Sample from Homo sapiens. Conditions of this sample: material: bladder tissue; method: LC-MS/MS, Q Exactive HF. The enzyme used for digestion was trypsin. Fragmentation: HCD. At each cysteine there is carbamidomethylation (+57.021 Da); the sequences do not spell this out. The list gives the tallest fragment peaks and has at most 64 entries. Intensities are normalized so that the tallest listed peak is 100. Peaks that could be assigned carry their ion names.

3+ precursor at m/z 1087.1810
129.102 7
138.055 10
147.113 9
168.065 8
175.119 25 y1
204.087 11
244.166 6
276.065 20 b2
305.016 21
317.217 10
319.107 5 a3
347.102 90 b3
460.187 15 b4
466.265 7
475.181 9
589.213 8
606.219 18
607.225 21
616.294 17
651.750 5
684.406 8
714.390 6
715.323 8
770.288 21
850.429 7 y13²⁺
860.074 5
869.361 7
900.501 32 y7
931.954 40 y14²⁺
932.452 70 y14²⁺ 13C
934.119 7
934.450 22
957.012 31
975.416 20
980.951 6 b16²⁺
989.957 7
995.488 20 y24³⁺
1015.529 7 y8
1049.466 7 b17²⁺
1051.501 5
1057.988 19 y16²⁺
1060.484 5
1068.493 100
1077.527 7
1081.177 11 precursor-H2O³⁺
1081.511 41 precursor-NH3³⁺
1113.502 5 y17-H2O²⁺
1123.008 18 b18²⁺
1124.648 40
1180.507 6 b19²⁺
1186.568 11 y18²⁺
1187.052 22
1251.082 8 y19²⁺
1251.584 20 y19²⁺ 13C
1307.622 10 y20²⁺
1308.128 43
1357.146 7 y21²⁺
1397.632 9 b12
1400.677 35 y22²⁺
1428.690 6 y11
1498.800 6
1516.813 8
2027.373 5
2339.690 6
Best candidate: CDAISVLEKEHDYRDEHFDFIQSHIR, 99%
PTMs: only the fixed ones | Theoretical neutral mass: 3258.5153 Da | Backbone bonds with an ion: 16 of 25 | Protein match: Cytoplasmic dynein 1 light intermediate chain 1 (DYNC1LI1, Q9Y6G9) | Location: 247-272 | Species: Homo sapiens | Neutral mass: 3258.521 Da